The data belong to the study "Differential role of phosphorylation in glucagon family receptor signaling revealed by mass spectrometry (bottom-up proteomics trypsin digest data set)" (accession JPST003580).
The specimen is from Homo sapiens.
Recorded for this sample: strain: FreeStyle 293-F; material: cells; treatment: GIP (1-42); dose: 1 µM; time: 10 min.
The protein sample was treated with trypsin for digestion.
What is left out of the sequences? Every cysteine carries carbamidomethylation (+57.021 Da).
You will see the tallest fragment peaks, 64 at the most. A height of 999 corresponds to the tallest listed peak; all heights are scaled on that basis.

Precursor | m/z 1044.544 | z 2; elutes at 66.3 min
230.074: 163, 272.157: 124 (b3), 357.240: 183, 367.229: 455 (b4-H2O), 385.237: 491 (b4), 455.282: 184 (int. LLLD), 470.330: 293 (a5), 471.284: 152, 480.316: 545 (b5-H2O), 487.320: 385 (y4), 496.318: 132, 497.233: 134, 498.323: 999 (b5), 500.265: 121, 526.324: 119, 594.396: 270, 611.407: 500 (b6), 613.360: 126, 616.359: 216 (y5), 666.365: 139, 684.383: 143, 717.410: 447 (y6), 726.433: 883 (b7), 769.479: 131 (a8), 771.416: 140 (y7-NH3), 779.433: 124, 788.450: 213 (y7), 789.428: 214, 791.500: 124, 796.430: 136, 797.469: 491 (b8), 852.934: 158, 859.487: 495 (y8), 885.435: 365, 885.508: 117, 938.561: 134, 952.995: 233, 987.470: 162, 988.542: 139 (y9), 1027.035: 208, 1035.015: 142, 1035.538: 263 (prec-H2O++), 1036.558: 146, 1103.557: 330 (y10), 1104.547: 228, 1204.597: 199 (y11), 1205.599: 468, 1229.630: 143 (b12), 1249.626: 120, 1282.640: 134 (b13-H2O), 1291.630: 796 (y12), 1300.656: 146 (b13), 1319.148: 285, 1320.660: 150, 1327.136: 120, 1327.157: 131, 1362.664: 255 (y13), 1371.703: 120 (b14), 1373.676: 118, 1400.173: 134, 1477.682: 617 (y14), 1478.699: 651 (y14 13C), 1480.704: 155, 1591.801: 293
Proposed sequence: ALSLLLDASTDEAATENILK (secure, 99%)
Mods: none
Chemical formula: C90H154N22O34
Matched intensity: 64%
Backbone bonds with an ion: 14 of 19
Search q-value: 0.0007
Protein: Protein MON2 homolog (MON2, Q7Z3U7)
Position in protein: 564-583
Species: Homo sapiens
Neutral mass: 2087.073 Da
Cleavage: one end was not made by the enzyme